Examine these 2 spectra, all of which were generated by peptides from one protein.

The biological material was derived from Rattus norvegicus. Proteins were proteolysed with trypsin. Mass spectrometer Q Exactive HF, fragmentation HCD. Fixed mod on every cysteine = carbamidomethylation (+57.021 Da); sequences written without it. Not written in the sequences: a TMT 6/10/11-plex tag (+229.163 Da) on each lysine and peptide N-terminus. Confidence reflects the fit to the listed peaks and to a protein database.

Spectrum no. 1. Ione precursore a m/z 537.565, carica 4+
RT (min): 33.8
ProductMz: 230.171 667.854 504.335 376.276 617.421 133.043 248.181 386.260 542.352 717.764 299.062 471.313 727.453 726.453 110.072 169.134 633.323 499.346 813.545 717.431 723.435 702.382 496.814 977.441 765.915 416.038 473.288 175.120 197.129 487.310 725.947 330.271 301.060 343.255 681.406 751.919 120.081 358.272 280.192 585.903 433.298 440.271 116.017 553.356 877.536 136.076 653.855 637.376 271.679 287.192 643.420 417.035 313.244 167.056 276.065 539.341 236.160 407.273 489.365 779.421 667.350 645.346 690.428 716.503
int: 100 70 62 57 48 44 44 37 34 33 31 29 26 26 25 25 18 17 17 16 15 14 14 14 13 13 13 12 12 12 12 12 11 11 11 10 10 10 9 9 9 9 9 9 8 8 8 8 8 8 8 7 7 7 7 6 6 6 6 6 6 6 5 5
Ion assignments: y1 +K = 376.276 | y2 +Q = 504.335 | y3 +L = 617.421 | y5 +PV = 813.545 | y5(2+) = 407.273 | y6(2+) +K = 585.903 | y7(2+) +D = 643.420 | y8(2+) +C = 723.435 | b1 +L = 343.255 | b2 +Q = 471.313 | b3 +A = 542.352 | b4 +C = 702.382 | b6 +CD = 977.441 | b7(2+) +K = 667.854 | b9(2+) +PV = 765.915 | y2-NH3 = 487.310 | internal CDK = 633.323 | immonium C(cam) = 133.043 | intact tag = 230.171
Best hit: LQACCDKPVLQK, probability 99%

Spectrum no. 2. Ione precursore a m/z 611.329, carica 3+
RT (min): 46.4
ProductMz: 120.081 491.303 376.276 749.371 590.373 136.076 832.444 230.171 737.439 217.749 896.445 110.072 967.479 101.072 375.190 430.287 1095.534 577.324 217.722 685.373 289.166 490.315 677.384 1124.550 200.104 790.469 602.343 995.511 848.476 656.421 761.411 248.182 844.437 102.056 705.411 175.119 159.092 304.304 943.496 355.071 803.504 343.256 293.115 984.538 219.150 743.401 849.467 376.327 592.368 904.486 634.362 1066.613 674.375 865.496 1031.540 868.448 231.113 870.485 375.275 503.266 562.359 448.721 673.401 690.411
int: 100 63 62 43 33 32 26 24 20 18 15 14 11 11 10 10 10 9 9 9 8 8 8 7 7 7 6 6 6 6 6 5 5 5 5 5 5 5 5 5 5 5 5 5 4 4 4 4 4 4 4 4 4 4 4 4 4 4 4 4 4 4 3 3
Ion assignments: y1 +K = 376.276 | y2 +D = 491.303 | y3 +V = 590.373 | y4 +F = 737.439 | y5 +Q = 865.496 | b2 +TV = 430.287 | b3 +M[Oxidation] = 577.324 | b5 +GD = 749.371 | b6 +F = 896.445 | b7 +A = 967.479 | b8 +Q = 1095.534 | y5-NH3 = 848.476 | b5-CH4SO = 685.373 | b6-CH4SO = 832.444 | b8-CH4SO = 1031.540 | a6 = 868.448 | internal AQ = 200.104 | immonium Q = 101.072 | immonium F = 120.081 | intact tag = 230.171
Best hit: TVM[Oxidation]GDFAQFVDK, probability 99%

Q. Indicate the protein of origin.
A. Albumin (Alb, P02770).

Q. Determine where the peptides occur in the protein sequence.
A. LQACCDKPVLQK (299-310), TVMGDFAQFVDK (570-581).

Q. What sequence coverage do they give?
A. Out of 608 residues, 24; that is 4%.